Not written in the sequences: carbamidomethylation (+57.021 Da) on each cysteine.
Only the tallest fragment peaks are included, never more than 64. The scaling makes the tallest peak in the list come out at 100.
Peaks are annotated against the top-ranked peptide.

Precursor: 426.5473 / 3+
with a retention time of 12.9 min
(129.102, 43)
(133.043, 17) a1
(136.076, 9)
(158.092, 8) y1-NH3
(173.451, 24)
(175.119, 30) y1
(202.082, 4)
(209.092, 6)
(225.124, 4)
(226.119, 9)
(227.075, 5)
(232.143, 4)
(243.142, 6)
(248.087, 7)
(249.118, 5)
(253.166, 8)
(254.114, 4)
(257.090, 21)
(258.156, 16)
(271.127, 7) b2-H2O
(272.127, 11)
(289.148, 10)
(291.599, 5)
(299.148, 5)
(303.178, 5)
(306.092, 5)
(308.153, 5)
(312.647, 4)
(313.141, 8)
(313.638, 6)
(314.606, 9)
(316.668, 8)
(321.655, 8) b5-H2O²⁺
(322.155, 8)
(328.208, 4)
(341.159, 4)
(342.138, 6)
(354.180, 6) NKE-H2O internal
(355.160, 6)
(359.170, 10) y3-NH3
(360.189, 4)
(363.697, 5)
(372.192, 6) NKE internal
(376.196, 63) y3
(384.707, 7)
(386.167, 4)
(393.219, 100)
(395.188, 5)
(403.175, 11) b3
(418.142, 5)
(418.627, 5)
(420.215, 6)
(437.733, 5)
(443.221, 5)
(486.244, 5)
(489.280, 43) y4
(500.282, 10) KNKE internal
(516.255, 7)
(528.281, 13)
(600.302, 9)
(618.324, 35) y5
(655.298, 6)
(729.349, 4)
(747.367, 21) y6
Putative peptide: CKNKEELSNR
Confidence: high, 99%
Close rivals: none
Chemical formula: C50H88N18O19S | Monoisotopic mass: 1276.6194 Da | Error: +0.5 ppm | Explained intensity: 37% | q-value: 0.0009 | Protein: ABC transporter, ATP-binding protein (oppF4, D5RBU9) | Protein positions: 119-128 | Organism: Fusobacterium nucleatum | Neutral mass: 1276.620 Da | Stretches of unproven order: C1-N3, S8-N9

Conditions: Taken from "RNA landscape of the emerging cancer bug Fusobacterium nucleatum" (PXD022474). The sample material stems from Fusobacterium nucleatum subsp. nucleatum ATCC 23726. Conditions of this sample: strain: ATCC 23726. Proteins were cut into peptides with trypsin. Acquisition: HCD on Orbitrap Fusion.